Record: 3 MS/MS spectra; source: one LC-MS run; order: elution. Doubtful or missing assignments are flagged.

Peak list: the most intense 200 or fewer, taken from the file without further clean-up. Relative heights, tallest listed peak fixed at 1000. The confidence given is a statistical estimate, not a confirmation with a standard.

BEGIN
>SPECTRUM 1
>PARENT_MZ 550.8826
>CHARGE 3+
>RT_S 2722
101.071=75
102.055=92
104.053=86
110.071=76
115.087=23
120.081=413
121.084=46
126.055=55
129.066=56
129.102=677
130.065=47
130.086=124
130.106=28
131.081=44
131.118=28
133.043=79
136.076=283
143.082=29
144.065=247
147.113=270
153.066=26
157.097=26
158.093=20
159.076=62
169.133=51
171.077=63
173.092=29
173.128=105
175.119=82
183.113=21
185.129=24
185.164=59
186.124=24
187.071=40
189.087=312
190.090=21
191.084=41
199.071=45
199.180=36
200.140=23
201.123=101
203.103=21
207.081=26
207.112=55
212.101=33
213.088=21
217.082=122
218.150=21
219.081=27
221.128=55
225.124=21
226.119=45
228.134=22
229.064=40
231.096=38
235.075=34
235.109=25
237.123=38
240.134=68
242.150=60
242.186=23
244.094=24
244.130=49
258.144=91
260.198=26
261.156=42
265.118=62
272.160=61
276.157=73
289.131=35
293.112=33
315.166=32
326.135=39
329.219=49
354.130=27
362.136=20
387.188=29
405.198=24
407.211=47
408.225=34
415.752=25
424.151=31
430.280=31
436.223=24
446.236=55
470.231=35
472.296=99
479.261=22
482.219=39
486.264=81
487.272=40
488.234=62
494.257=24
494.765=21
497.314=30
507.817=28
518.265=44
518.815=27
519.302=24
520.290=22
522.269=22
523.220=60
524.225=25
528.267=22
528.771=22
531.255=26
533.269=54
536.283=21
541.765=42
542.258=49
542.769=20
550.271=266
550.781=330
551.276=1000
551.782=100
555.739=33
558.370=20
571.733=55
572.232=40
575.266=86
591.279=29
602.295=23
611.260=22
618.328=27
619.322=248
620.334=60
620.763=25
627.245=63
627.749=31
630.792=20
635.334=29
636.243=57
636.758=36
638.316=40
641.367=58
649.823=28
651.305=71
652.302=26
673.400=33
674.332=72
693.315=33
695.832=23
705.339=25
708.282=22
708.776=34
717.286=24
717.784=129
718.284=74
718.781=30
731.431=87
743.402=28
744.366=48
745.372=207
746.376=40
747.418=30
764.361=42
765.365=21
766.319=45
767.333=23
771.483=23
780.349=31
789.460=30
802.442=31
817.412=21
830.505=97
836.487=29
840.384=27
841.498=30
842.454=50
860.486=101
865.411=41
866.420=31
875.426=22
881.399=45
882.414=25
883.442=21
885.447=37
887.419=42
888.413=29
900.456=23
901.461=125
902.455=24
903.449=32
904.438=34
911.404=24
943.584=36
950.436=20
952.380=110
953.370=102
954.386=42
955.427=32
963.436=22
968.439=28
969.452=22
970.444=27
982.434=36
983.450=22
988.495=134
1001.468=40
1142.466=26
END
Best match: DTYEC(cam)AC(cam)KW(diox)EEK
Reliability: good, 85%
Other candidates: something unlisted [speculative, 15%]
Calculated monoisotopic mass: 1649.6338 Da | Precursor mass error: -4.7 ppm | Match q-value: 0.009 | Order not shown by the fragments: D1-T2, C7-W9
Annotation:
ion	m/z
imm E	102.055
y(1)-H2O	129.102
y(2)-NH3²⁺	130.065
y(1)-NH3	130.086
y(1)-H2O+i	130.106
imm C(cam)	133.043
imm Y	136.076
y(1)	147.113
a(2)	189.087
a(2)+i	190.090
b(2)-H2O	199.071
y(3)²⁺	203.103
b(2)	217.082
y(2)-H2O	258.144
y(2)	276.157
b(3)-H2O	362.136
y(3)-H2O	387.188
y(3)	405.198
y(8)²⁺	571.733
y(8)²⁺+i	572.232
y(9)-H2O²⁺	627.245
y(9)-H2O²⁺+i	627.749
y(9)²⁺	636.243
y(10)-H2O²⁺	708.776
y(10)²⁺	717.784
y(10)²⁺+i	718.284
y(10)²⁺+2i	718.781
y(6)	911.404
y(7)	982.434
y(8)	1142.466

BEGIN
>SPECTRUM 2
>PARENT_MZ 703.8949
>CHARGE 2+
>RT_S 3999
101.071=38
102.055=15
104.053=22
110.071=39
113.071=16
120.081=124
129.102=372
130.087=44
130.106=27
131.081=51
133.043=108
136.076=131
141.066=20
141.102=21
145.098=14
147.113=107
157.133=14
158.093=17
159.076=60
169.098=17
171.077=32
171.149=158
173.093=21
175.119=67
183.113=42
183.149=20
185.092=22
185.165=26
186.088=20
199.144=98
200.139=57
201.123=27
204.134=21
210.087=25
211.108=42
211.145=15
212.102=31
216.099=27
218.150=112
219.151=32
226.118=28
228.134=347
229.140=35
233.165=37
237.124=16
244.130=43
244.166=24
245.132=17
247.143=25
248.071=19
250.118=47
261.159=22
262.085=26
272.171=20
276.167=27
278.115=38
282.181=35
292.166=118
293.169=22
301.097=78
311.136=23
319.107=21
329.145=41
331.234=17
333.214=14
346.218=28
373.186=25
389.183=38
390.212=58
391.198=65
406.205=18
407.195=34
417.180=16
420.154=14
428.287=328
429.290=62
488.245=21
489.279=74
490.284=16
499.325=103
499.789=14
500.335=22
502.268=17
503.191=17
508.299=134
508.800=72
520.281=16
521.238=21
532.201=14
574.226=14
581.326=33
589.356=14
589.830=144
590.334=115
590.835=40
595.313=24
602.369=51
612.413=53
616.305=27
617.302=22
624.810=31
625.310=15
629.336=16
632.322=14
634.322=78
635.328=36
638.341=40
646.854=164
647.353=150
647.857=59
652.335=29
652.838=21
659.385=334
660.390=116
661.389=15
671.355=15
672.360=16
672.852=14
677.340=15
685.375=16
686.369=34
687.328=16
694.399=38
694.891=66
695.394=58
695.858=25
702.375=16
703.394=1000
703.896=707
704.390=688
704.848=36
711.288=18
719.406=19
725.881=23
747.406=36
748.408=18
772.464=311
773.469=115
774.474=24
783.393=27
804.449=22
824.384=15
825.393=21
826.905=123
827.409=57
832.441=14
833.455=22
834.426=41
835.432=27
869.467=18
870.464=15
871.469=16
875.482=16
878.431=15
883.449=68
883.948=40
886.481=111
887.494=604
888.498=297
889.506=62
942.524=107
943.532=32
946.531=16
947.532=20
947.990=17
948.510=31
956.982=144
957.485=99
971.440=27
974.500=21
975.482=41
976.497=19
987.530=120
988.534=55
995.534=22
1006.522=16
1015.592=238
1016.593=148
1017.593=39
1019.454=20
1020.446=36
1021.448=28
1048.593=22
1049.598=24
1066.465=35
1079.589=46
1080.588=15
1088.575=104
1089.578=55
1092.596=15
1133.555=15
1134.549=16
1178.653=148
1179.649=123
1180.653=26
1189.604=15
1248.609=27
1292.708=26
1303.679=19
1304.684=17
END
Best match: INYKDLGLVNTR selected as M+1
Reliability: firm, 99%
Calculated monoisotopic mass: 1404.7725 Da | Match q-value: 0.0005 | Order not shown by the fragments: none
Annotation:
ion	m/z
imm Y	136.076
y(1)-NH3	158.093
y(1)	175.119
a(2)	200.139
b(2)-NH3	211.108
internal NT	216.099
b(2)	228.134
b(2)+i	229.140
internal KD	244.130
internal KD+i	245.132
internal NY-CO	250.118
y(2)	276.167
internal NY	278.115
internal YK	292.166
internal YK+i	293.169
b(3)-H2O	373.186
y(3)	390.212
b(3)	391.198
internal YKD	407.195
y(4)	489.279
y(4)+i	490.284
b(9)-H2O²⁺	499.789
b(4)-NH3	502.268
y(9)²⁺	508.299
y(9)²⁺+i	508.800
internal YKDL	520.281
internal NYKD	521.238
y(10)²⁺	589.830
y(10)²⁺+i	590.334
y(10)²⁺+2i	590.835
y(5)	602.369
b(5)-H2O	616.305
b(5)	634.322
b(5)+i	635.328
y(11)-NH3²⁺	638.341
y(11)²⁺	646.854
y(11)²⁺+i	647.353
y(11)²⁺+2i	647.857
y(6)	659.385
y(6)+i	660.390
y(6)+2i	661.389
precursor²⁺	703.394
precursor²⁺+i	703.896
a(6)	719.406
b(6)	747.406
b(6)+i	748.408
y(7)	772.464
y(7)+i	773.469
y(7)+2i	774.474
y(8)	887.494
y(8)+i	888.498
y(8)+2i	889.506
y(9)	1015.592
y(9)+i	1016.593
y(9)+2i	1017.593
y(10)	1178.653
y(10)+i	1179.649
y(10)+2i	1180.653
y(11)	1292.708

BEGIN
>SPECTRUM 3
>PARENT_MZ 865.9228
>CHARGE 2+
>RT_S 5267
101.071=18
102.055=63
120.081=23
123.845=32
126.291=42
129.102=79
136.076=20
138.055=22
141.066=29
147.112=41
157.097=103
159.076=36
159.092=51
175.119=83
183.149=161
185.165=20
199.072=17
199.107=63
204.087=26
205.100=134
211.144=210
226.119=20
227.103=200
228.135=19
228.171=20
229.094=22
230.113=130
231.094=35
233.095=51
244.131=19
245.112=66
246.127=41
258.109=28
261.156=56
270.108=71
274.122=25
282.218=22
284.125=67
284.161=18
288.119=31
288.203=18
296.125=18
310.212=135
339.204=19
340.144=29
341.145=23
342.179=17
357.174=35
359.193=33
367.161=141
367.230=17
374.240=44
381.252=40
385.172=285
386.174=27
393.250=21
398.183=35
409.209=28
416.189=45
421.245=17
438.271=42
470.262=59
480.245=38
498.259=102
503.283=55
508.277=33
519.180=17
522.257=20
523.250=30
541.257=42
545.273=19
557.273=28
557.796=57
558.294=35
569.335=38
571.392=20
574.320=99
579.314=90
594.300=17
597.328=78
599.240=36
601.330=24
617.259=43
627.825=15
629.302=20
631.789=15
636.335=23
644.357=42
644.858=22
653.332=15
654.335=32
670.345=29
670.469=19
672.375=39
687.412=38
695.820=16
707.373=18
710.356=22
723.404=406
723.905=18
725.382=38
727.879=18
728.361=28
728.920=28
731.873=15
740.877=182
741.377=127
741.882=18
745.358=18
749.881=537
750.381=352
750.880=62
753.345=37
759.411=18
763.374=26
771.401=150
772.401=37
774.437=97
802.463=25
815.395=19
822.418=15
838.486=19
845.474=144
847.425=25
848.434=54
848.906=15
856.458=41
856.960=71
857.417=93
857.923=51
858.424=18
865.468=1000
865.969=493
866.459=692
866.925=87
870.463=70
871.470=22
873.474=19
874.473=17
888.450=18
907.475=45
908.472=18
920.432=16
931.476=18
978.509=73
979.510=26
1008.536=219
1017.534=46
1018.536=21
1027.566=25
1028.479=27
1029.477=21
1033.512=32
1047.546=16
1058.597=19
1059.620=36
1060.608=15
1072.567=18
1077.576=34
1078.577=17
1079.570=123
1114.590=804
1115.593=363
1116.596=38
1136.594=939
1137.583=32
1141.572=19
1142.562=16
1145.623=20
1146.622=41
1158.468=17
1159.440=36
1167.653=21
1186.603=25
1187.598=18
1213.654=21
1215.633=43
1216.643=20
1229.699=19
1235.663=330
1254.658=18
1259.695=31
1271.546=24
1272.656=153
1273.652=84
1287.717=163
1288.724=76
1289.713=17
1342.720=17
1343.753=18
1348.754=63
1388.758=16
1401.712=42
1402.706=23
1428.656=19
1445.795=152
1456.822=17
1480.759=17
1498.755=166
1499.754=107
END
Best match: TMPEGTPFVTLD(-h2o)GVER
Reliability: tentative, 55%
Other candidates: TMPEGTPFVTLDGVE(-h2o)R [speculative, 30%]; something unlisted [speculative, 15%]
Annotation under the best match:
ion	m/z
imm E	102.055
imm F	120.081
y(1)	175.119
a(2)	205.100
b(2)	233.095
internal EGT-H2O	270.108
internal PEG	284.125
internal EGT	288.119
internal PEGT	385.172
internal PEGT+i	386.174
y(5)	557.273
y(10)²⁺	557.796
y(10)²⁺+i	558.294
b(6)	617.259
y(12)-H2O²⁺	627.825
y(6)-NH3	653.332
y(6)	670.345
y(14)-H2O²⁺	740.877
y(14)-H2O²⁺+i	741.377
y(14)-H2O²⁺+2i	741.882
y(14)²⁺	749.881
y(14)²⁺+i	750.381
y(14)²⁺+2i	750.880
y(7)	771.401
y(7)+i	772.401
y(15)²⁺	815.395
precursor-NH3²⁺	857.417
precursor-NH3²⁺+i	857.923
precursor-NH3²⁺+2i	858.424
y(8)	870.463
y(8)+i	871.470
y(9)	1017.534
y(9)+i	1018.536
y(10)	1114.590
y(10)+i	1115.593
y(10)+2i	1116.596
y(11)	1215.633
y(11)+i	1216.643
y(12)-H2O	1254.658
y(12)	1272.656
y(12)+i	1273.652
y(13)	1401.712
y(13)+i	1402.706
y(14)-H2O	1480.759
y(14)	1498.755
y(14)+i	1499.754

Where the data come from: Proteins were proteolysed with trypsin. Instrument and fragmentation method: Orbitrap Exploris 480, HCD.